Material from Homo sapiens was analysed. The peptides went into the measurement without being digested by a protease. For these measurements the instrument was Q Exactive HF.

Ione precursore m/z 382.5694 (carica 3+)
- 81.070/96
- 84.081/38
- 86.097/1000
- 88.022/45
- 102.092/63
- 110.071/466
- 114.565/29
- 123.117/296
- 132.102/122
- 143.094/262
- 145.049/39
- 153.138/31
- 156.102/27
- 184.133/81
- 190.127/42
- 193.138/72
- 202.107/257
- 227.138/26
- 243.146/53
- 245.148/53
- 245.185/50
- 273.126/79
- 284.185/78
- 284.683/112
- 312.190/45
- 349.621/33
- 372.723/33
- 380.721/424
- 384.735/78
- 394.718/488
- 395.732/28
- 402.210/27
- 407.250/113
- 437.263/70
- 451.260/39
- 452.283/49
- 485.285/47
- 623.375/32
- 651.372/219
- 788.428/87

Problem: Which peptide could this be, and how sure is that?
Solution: RIHPFHILI
Assignment confidence: secure

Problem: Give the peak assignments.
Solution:
ion	m/z
Imm-L/I	86.097
Imm-H	110.071
y1	132.102
y2	245.185
b6²⁺	394.718
b3	407.250
b7²⁺	451.260
a5	623.375
b5	651.372
b6	788.428

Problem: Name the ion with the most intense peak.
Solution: Assignment for m/z 86.097: Imm-L/I, i.e. the immonium ion of leucine or isoleucine.

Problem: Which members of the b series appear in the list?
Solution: b3, b5, b6 and b7.